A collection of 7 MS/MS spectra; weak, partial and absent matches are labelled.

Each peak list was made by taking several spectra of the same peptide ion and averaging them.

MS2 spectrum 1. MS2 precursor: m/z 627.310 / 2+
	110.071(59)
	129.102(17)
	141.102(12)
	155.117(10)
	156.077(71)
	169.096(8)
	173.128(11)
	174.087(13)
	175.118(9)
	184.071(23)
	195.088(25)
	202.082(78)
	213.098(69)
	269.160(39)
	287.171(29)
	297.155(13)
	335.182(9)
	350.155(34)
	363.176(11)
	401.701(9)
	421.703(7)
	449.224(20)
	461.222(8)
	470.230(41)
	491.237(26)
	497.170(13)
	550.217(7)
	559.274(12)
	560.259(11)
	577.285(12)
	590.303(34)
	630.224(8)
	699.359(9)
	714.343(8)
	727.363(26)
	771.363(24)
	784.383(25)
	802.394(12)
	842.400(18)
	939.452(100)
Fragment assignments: 156.077 = y1; 213.098 = y2; 350.155 = y3; 449.224 = y4; 577.285 = y5; 714.343 = y6; 771.363 = y7; 842.400 = y8; 421.703 = y8++; 939.452 = y9; 470.230 = y9++; 202.082 = b3; 195.088 = y2-H2O; 560.259 = y5-NH3; 184.071 = b3-H2O; 297.155 = b4-H2O; 174.087 = a3; 141.102 = internal PA-CO; 169.096 = internal PA; 363.176 = internal PAGH; 491.237 = internal PAGHQ; 590.303 = internal PAGHQV; 110.071 = H immonium
Possible identities:
#1 GGSLPAGHQVHGH, very high, 99%
Monoisotopic mass: 1252.6061 Da; Explained intensity: 74%; Protein: Basement membrane-specific heparan sulfate proteoglycan core protein (Hspg2, Q05793); Residues: 2186-2198

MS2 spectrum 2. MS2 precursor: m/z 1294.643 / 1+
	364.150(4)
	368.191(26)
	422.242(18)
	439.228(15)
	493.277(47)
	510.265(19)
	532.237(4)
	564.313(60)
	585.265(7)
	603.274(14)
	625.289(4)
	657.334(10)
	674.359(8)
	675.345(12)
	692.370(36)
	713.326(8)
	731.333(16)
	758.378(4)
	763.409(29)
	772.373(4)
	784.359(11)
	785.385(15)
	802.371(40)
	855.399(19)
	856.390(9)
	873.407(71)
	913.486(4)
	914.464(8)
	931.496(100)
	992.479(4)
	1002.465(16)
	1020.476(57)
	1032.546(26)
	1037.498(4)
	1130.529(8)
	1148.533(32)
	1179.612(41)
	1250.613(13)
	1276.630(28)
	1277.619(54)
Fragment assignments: 422.242 = y3; 493.277 = y4; 564.313 = y5; 692.370 = y6; 763.409 = y7; 931.496 = y9; 1032.546 = y10; 1179.612 = y11; 364.150 = b3; 532.237 = b5; 603.274 = b6; 731.333 = b7; 802.371 = b8; 873.407 = b9; 1020.476 = b10; 1148.533 = b11; 675.345 = y6-NH3; 914.464 = y9-NH3; 585.265 = b6-H2O; 713.326 = b7-H2O; 784.359 = b8-H2O; 855.399 = b9-H2O; 1002.465 = b10-H2O; 1130.529 = b11-H2O; 992.479 = a10; 1276.630 = precursor-H2O; 1277.619 = precursor-NH3; 368.191 = internal PAAQ; 439.228 = internal PAAQA; 510.265 = internal PAAQAA; 856.390 = b9-H2O isotope
Possible identities:
#1 DFTPAAQAAFQK, very high, 99%
Monoisotopic mass: 1293.6354 Da; Explained intensity: 93%

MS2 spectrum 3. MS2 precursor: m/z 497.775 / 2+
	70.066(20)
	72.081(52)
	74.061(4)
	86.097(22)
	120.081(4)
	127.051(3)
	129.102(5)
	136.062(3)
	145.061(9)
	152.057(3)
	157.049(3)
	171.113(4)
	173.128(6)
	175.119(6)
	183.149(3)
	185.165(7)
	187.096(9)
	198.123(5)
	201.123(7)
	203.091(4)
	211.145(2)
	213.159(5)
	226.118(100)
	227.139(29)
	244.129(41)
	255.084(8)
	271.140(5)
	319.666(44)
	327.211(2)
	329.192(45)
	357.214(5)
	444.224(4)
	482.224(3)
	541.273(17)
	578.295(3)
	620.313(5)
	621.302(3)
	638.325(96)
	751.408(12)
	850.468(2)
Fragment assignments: 175.119 = y1; 482.224 = y4; 638.325 = y5; 319.666 = y5++; 751.408 = y6; 850.468 = y7; 145.061 = b2; 244.129 = b3; 357.214 = b4; 620.313 = y5-H2O; 621.302 = y5-NH3; 127.051 = b2-H2O; 226.118 = b3-H2O; 185.165 = internal VL-CO; 213.159 = internal VL; 72.081 = V immonium; 86.097 = L/I immonium
Possible identities:
#1 GSVLRYGSR, very high, 98%
Monoisotopic mass: 993.5356 Da; Explained intensity: 68%; Protein: Palmitoyltransferase ZDHHC8 (Zdhhc8, Q5Y5T5); Residues: 596-604

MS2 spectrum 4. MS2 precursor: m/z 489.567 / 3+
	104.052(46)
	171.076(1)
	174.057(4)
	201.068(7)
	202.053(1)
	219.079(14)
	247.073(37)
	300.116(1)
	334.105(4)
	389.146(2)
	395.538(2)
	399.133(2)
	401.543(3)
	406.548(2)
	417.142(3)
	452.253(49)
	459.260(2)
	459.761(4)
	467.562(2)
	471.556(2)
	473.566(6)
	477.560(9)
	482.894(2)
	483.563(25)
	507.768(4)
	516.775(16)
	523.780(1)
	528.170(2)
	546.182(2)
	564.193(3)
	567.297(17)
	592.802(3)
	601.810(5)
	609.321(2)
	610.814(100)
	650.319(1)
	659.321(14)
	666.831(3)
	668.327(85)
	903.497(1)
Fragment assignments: 459.260 = y8++; 516.775 = y9++; 567.297 = y10++; 610.814 = y11++; 668.327 = y12++; 247.073 = b2; 334.105 = b3; 659.321 = b12++; 507.768 = y9-H2O++; 601.810 = y11-H2O++; 417.142 = b4-H2O; 650.319 = b12-H2O++; 219.079 = a2; 483.563 = precursor-H2O+++; 104.052 = M immonium
Possible identities:
#1 MDSTDANELLKVM, very high, 98%
Monoisotopic mass: 1465.6793 Da; Explained intensity: 76%

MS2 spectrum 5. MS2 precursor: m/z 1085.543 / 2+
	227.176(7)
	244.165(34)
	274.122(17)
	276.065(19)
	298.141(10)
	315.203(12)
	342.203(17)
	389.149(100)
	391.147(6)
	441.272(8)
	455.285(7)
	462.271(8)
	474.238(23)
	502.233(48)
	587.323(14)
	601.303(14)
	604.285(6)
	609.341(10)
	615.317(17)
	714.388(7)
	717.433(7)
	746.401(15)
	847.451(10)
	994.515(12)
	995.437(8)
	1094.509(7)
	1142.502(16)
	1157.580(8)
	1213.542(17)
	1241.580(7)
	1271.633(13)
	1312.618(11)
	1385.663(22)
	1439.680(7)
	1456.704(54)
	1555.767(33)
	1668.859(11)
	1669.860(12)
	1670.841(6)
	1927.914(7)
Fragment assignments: 244.165 = y2; 315.203 = y3; 462.271 = y4; 609.341 = y5; 746.401 = y6; 847.451 = y7; 994.515 = y8; 1157.580 = y9; 1271.633 = y10; 1385.663 = y11; 1456.704 = y12; 1555.767 = y13; 1668.859 = y14; 274.122 = b2; 389.149 = b3; 502.233 = b4; 615.317 = b5; 714.388 = b6; 1439.680 = y12-NH3; 474.238 = a4; 587.323 = a5; 227.176 = internal LL; 276.065 = internal C(+57.02)D; 342.203 = internal DLL; 441.272 = internal DLLV; 1669.860 = y14 isotope; 1670.841 = y14 2nd isotope
Possible identities:
#1 LC(+57.02)DLLVANNYFTHFFAPK, very high, 99%
Monoisotopic mass: 2169.0717 Da; Explained intensity: 82%; Protein: Inter-alpha-trypsin inhibitor heavy chain H1 (Itih1, Q61702); Residues: 264-281

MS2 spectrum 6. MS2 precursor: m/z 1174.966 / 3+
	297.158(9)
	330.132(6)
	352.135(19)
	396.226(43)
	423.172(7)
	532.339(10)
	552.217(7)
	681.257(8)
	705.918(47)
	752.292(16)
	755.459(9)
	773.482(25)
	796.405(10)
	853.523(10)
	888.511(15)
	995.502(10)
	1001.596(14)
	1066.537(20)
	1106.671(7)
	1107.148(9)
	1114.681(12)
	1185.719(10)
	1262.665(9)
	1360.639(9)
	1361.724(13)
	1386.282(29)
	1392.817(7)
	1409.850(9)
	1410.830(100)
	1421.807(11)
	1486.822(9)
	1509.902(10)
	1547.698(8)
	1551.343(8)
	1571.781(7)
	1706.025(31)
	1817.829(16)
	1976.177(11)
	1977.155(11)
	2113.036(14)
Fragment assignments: 1977.155 = y17; 552.217 = b4; 2113.036 = b19-NH3
Possible identities:
#1 Q(-17.03)HM(+15.99)RQADKVPEQVAQASLIPPLKKPPKWM(+15.99)R, low, 60%
#2 something else, low, 40%

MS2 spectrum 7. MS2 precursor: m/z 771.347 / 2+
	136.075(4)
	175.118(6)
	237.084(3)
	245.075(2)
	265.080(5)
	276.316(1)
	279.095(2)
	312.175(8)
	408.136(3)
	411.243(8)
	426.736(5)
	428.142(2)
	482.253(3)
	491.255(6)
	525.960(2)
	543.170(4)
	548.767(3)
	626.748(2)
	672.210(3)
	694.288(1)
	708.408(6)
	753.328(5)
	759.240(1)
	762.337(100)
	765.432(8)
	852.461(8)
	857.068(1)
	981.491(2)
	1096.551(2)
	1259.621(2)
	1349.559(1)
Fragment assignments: 175.118 = y1; 1349.559 = b12-H2O; 762.337 = precursor-H2O++
Possible identities:
#1 AMGSTLESC(+57.02)WFPR, low, 60%
#2 something else, low, 40%

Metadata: Sample origin: Mus musculus. Fragmentation = HCD.